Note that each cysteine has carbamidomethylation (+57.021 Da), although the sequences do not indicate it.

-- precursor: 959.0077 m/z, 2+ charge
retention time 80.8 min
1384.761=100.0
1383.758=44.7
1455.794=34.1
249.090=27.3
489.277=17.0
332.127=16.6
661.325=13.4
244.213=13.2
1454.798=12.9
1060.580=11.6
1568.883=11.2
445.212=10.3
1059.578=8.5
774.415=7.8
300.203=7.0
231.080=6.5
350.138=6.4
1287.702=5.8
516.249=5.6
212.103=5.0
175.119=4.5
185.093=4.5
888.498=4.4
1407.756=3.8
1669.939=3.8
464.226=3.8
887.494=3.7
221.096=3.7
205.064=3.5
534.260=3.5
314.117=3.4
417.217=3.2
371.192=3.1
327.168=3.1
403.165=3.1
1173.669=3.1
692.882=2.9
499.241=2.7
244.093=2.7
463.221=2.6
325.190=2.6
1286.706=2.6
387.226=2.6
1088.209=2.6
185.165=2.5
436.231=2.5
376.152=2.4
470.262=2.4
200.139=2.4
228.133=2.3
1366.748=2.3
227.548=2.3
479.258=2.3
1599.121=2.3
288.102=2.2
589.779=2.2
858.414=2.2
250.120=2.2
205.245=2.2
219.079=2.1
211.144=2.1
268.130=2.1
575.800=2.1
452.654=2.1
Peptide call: M[Oxidation]TTIAPNLTALIGDSVGAR
Match confidence: confident, 99%
Other possibilities: none in contention
Mods: oxidation on M1 | Share of listed intensity explained: 44% | Protein's organism: Entamoeba histolytica
Labelled peaks: {"175.12": "y1", "489.28": "y5", "661.33": "y7", "774.42": "y8", "887.49": "y9", "1059.58": "y11", "1286.71": "y13", "1383.76": "y14", "1454.80": "y15", "249.09": "b2", "350.14": "b3", "463.22": "b4", "534.26": "b5", "185.09": "b2-CH4SO", "231.08": "b2-H2O", "332.13": "b3-H2O", "445.21": "b4-H2O", "470.26": "b5-CH4SO", "516.25": "b5-H2O", "221.10": "a2", "200.14": "internal NL-CO", "212.10": "internal PN", "228.13": "internal NL", "387.23": "internal TTIA"}

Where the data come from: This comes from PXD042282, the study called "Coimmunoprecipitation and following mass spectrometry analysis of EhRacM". Sample organism: Entamoeba histolytica HM-1:IMSS. Experimental condition: strain: HM-1:IMSS; material: trophozoites; genotype: empty vector (pEhEx-HA mock); treatment: DSP crosslinking; medium: BIS medium; extract: anti-HA co-immunoprecipitation eluate. The digest was prepared with trypsin. The instrument was Orbitrap Fusion Lumos.